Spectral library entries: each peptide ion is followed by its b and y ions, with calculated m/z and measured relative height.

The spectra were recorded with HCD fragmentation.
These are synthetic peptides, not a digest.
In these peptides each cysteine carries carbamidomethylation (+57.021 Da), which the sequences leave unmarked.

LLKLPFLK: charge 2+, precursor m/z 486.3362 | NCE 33
```
  147.11,28 y1
  227.18,16 b2
  252.66,1 y4^2
  260.20,21 y2
  355.27,6 b3
  373.25,18 y6^2
  407.27,9 y3
  429.79,17 y7^2
  468.35,15 b4
  504.32,100 y4
  617.40,56 y5
  712.48,15 b6
  745.50,86 y6
  825.56,3 b7
  858.58,23 y7
```

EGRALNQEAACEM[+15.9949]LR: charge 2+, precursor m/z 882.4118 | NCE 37
```
  175.12,100 y1
  288.20,33 y2
  343.17,50 b3
  485.24,17 b9^2
  641.34,17 b6
  769.40,17 b7
  866.39,17 y7
  898.44,50 b8
  969.47,33 b9
  1040.51,50 b10
  1200.54,17 b11
  1329.59,50 b12
```

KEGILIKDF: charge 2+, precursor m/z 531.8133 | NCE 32
```
  166.09,55 y1
  258.14,17 b2
  281.11,64 y2
  315.17,2 b3
  409.21,100 y3
  428.25,24 b4
  449.27,67 b8^2
  522.29,29 y4
  541.33,48 b5
  635.38,26 y5
  654.42,76 b6
  748.46,2 y6
  782.51,29 b7
  805.48,38 y7
  897.54,14 b8
  934.52,33 y8
```